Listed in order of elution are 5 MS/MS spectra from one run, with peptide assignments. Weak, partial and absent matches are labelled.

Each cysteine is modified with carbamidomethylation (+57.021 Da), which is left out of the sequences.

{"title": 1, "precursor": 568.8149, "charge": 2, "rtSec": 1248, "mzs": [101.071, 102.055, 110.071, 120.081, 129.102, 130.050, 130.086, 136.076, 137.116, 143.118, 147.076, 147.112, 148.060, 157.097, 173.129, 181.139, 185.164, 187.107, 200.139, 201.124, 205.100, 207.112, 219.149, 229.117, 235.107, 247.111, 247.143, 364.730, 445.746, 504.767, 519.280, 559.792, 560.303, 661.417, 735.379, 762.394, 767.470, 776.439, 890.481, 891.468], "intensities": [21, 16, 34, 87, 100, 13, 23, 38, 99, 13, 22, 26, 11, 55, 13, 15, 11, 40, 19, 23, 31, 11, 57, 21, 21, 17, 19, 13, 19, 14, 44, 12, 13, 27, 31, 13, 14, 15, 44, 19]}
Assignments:
147.112 y1
661.417 y5
776.439 y6
890.481 y7
445.746 y7++
519.280 y8++
247.143 b2
129.102 y1-H2O
130.086 y1-NH3
219.149 a2
560.303 precursor-NH3++
120.081 imm. F
Putative peptide: VFNDMKVRK
Match confidence: 99%
Theoretical neutral mass: 1135.6172 Da

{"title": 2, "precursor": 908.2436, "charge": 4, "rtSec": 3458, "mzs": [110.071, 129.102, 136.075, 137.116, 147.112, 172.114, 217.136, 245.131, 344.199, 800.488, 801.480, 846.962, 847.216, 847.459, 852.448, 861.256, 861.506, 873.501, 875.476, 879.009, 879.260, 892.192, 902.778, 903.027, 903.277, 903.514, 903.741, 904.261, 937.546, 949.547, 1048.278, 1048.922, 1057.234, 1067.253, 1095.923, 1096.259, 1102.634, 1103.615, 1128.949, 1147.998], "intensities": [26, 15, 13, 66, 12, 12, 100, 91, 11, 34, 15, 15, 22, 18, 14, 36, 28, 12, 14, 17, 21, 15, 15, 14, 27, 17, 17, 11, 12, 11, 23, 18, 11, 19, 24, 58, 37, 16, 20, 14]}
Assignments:
147.112 y1
800.488 y8
937.546 y9
852.448 y15++
1095.923 y31+++
1128.949 y32+++
846.962 y32++++
245.131 b2
344.199 b3
129.102 y1-H2O
217.136 a2
903.741 precursor-NH3++++
110.071 imm. H
847.216 y32++++ isotope
1096.259 y31+++ isotope
Putative peptide: MLVSGAGDIKLTKDGNVLLHEMQIQHPTASLIAK at M+1
Match confidence: 55%

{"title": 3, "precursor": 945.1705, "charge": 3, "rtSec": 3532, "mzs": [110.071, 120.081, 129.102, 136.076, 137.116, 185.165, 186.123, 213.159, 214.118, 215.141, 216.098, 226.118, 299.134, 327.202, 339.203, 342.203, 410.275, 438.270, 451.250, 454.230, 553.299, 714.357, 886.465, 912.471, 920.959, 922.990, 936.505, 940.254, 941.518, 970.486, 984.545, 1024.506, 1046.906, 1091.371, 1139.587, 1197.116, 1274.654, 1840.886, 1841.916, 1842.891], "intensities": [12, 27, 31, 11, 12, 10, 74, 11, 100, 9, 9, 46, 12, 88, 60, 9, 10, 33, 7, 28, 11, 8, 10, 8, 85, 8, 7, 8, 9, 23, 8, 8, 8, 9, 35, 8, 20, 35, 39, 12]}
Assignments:
984.545 y9
1840.886 y19
920.959 y19++
970.486 y20++
1139.587 y23++
1197.116 y24++
214.118 b2
327.202 b3
129.102 y1-H2O
186.123 a2
185.165 int(VL-CO)
213.159 int(VL)
216.098 int(GAS)
226.118 int(PQ)
339.203 int(PQL)
342.203 int(LLD)
438.270 int(PQLV)
454.230 int(LDPQ)
110.071 imm. H
Putative peptide: NVLLDPQLVPGGGASEMAVAHALTEKSK at M+1
Match confidence: 90%
Theoretical neutral mass: 2831.4851 Da

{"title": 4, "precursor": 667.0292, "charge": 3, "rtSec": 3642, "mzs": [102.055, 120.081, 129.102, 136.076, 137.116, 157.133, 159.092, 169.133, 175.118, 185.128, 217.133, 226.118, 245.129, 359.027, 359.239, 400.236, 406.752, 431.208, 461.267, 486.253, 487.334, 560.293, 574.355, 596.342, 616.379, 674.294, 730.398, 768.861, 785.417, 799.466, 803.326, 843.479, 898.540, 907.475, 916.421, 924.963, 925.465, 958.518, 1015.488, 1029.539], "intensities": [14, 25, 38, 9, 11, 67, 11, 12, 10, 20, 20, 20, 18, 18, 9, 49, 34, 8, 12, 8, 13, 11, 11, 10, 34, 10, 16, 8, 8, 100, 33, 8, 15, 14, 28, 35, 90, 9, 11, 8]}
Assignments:
461.267 y4
574.355 y5
799.466 y7
400.236 y7++
898.540 y8
785.417 y13++
907.475 y15++
185.128 b2
129.102 y1-H2O
157.133 a2
431.208 int(PFW)
596.342 int(PQIKE)
674.294 int(PFWNE)
102.055 imm. E
120.081 imm. F
159.092 imm. W
Putative peptide: ALPFWNEEIVPQIKEGK at M+1
Match confidence: 90%
Theoretical neutral mass: 1997.0622 Da

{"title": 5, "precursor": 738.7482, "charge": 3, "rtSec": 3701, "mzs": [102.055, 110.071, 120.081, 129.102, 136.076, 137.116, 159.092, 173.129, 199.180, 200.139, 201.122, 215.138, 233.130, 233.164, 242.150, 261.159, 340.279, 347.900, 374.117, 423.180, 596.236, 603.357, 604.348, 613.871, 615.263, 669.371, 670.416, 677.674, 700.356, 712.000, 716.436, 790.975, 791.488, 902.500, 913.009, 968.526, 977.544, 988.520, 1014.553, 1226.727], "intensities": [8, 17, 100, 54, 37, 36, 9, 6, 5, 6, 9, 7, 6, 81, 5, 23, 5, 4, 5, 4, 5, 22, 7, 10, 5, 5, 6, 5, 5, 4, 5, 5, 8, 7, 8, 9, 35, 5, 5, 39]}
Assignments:
603.357 y6
716.436 y7
1226.727 y11
613.871 y11++
670.416 y12++
790.975 y14++
977.544 y17++
261.159 b2
913.009 b16++
968.526 b17-NH3++
233.164 a2
242.150 int(LQ)
374.117 int(EDE)
102.055 imm. E
120.081 imm. F
159.092 imm. W
Putative peptide: FIEDELQIPVKWIGVGKSR
Match confidence: 90%
Theoretical neutral mass: 2213.2208 Da

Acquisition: Species sampled: Homo sapiens. For digestion, trypsin was used. Fragmentation | HCD.